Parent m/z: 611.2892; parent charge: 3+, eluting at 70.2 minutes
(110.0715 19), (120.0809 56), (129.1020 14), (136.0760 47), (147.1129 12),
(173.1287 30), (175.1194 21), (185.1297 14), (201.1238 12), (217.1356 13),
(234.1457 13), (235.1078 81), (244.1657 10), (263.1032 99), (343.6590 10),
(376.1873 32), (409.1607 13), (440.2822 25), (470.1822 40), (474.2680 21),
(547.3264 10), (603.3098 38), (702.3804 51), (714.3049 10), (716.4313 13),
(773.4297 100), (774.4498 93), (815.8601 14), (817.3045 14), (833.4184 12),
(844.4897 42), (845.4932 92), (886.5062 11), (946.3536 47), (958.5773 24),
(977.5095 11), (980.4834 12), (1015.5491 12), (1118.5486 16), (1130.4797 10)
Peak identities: 120.0809: immonium F, 702.3804: y6, 946.3536: b8, 470.1822: b4, 603.3098: y5, 474.2680: y4, 175.1194: y1, 110.0715: immonium H, 1118.5486: y10, 817.3045: b7, 409.1607: b7 2+, 1015.5491: y9, 886.5062: y8, 1130.4797: b10, 714.3049: b6
Candidates:
1) HSMNPFCEIAVEEAVR, probability 99%
Mods: none
Intensity explained: 31%
Backbone bonds with an ion: 8 of 15
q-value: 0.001
Measured neutral mass: 1830.846 Da
Residues whose order the peaks leave open: H1-N4, P5-F6, I9-A10, E13-V15

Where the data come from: The analysed material came from Mus musculus. Recorded for this sample: material: primary myoblasts; genotype: floxed control (Tnf flox); time: 2 days differentiation; extract: cytoplasmic protein fraction. Enzyme used for proteolysis: trypsin. Instrument: Orbitrap Exploris 480; fragmentation: HCD.